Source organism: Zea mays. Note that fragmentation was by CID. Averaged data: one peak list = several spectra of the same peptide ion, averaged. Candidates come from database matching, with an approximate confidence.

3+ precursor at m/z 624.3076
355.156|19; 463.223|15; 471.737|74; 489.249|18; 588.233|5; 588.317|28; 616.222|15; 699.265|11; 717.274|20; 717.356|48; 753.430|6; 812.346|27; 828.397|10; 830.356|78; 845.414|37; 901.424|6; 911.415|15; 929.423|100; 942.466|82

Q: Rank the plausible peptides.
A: EGEHYTLVPQEVWQR
Est. probability: 0.99
Not ruled out: nothing close

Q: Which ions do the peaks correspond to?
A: 355.156 -> int(PQE); 463.223 -> y7-NH3²⁺; 471.737 -> y7²⁺; 489.249 -> y3; 588.233 -> a5; 588.317 -> y4; 616.222 -> b5; 699.265 -> b6-H2O; 717.274 -> b6; 717.356 -> y5; 812.346 -> b7-H2O; 830.356 -> b7; 845.414 -> y6; 901.424 -> a8; 911.415 -> b8-H2O; 929.423 -> b8; 942.466 -> y7

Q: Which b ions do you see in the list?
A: b5, b6, b7 and b8.

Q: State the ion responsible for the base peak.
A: At m/z 929.423 the ion is b8, which denotes the first 8 residues (EGEHYTLV), charge 1+.